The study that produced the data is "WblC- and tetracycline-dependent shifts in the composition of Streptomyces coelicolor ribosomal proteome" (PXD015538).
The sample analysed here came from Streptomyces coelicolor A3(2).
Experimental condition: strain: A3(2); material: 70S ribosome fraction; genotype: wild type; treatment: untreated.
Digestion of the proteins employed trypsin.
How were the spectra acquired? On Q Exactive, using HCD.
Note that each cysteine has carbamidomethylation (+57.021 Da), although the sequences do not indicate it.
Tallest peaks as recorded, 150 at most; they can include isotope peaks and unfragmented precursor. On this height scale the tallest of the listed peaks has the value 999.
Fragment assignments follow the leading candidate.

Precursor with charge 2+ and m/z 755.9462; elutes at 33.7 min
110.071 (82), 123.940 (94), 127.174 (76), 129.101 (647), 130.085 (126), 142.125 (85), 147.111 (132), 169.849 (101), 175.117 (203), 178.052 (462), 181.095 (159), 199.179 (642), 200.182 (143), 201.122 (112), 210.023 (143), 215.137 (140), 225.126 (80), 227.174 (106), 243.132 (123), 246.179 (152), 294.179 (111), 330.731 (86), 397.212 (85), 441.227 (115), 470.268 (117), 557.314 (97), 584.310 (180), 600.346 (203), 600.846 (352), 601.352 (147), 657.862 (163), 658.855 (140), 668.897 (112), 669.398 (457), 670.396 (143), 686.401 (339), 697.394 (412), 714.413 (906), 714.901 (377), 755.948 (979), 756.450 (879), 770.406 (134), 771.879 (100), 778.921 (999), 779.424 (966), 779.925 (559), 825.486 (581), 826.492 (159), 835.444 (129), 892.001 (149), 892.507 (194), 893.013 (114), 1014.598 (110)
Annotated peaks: y1-H2O 129.101 | y1-NH3 130.085 | y1 147.111 | y2 246.179 | PTLE internal 441.227 | b4 470.268 | b5 584.310 | a6 669.398 | a6 M+1 670.396 | y6 686.401 | b6 697.394 | precursor 2+ 755.948 | precursor 2+ M+1 756.450 | b7 825.486 | b7 M+1 826.492
Call: RALENIKPTLEVK (confidence 99%)
Modified residues: none | Bonds covered: 6 of 12 | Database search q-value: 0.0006 | From protein: Small ribosomal subunit protein uS7 (rspG, Q9L0K4) | Protein's organism: Streptomyces coelicolor | Order not shown by the fragments: R1-E4, P8-E11